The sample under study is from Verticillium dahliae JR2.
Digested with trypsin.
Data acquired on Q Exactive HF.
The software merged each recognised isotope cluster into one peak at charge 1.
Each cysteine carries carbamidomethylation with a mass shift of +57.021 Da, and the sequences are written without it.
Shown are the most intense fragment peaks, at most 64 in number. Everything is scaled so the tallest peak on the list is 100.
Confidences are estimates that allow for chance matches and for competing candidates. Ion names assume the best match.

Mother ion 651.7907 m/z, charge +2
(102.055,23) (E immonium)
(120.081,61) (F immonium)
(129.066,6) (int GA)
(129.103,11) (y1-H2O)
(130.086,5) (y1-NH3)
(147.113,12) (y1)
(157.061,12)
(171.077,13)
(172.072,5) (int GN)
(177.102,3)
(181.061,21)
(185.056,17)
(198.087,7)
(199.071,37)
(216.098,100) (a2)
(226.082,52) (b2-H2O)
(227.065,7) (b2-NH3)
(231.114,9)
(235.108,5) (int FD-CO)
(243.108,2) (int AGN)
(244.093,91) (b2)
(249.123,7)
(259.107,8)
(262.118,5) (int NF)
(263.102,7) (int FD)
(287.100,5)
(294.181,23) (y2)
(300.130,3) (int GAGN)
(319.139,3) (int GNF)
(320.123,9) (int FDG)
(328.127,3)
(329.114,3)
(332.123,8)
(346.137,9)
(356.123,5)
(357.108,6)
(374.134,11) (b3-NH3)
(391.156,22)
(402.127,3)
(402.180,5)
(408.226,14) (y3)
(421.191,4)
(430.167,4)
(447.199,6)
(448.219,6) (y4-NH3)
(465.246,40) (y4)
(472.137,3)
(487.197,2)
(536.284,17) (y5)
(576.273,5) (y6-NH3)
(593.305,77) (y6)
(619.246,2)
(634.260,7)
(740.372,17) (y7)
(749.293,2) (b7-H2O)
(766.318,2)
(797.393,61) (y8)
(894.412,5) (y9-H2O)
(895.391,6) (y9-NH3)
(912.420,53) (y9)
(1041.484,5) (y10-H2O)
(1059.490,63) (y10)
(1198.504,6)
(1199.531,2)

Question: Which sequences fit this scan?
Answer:
* NEFDGFGAGNFK (99%)